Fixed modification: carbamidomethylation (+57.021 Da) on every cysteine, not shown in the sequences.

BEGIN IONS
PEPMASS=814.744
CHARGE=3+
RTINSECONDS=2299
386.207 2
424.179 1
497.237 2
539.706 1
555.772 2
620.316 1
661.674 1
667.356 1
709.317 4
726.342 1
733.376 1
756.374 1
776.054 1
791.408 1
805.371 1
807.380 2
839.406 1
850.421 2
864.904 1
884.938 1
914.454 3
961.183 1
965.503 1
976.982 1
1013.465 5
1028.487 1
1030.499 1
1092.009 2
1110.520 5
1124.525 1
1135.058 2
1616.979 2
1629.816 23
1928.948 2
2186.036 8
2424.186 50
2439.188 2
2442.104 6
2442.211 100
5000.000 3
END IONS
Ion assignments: 1013.465 [y8]; 1110.520 [y9]; 555.772 [y9(2+)]; 733.376 [y12(2+)]; 850.421 [y14(2+)]; 914.454 [y15(2+)]; 1928.948 [y16]; 2186.036 [y18]; 386.207 [b3]; 976.982 [b16(2+)]; 497.237 [b4-NH3]; 726.342 [b6-NH3]; 2442.211 [p]
Sequences that fit: {"QKEQTQSFINKPCSLYVTDR": "strong, 90%"}
Modified residues: only the fixed ones
Calculated monoisotopic mass: 2441.2009 Da
Intensity explained: 54%
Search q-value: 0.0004
Observed mass: 2441.210 Da
Order not fixed by the main ion series: Q1-K2, S7-F8, I9-K11, C13-Y16, V17-R20

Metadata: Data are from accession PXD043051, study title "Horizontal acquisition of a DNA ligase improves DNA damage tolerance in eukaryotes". The material is from Adineta vaga. Recorded for this sample: material: whole animal soluble protein extract. The proteins were cleaved with trypsin. MS instrument: timsTOF Pro.